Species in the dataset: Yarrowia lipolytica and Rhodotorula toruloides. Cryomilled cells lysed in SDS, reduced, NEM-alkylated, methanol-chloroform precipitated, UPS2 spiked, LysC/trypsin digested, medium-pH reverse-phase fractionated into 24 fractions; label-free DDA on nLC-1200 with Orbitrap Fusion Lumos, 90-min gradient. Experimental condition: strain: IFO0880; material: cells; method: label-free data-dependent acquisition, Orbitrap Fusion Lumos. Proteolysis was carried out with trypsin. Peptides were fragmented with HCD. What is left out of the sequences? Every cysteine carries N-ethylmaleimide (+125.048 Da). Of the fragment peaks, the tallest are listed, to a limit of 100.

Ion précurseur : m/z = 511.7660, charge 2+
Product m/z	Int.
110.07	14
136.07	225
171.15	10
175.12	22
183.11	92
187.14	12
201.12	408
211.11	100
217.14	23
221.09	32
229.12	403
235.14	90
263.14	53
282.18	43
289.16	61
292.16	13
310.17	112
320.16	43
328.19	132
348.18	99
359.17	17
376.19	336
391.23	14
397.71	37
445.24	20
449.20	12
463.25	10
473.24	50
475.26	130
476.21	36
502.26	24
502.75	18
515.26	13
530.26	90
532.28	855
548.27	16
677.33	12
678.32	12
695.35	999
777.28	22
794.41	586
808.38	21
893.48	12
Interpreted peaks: 175.12 -> y1 | 289.16 -> y3 | 376.19 -> y4 | 475.26 -> y5 | 532.28 -> y6 | 695.35 -> y7 | 348.18 -> y7^2 | 794.41 -> y8 | 397.71 -> y8^2 | 893.48 -> y9 | 229.12 -> b2 | 328.19 -> b3 | 548.27 -> b5 | 359.17 -> y4-17 | 515.26 -> y6-17 | 677.33 -> y7-18 | 678.32 -> y7-17 | 211.11 -> b2-18 | 310.17 -> b3-18 | 473.24 -> b4-18 | 530.26 -> b5-18 | 201.12 -> a2 | 221.09 -> int. YG | 235.14 -> int. VY-28 | 263.14 -> int. VY | 320.16 -> int. VYG | 136.07 -> Imm-Y
Candidates:
1) EVVYGVSGGR	99%
Chemical formula: C44H71N13O15; Calculated monoisotopic mass: 1021.5193 Da; Explained intensity: 93%; Cleavages seen: 8 of 9; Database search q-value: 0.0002; From protein: Acyl-CoA dehydrogenase/oxidase, N-terminal and middle domain-containing protein (FGENESH: predicted gene_1.710, A0A0K3C5B5); Residues: 587-596; Observed mass: 1021.517 Da; Residues whose order the peaks leave open: none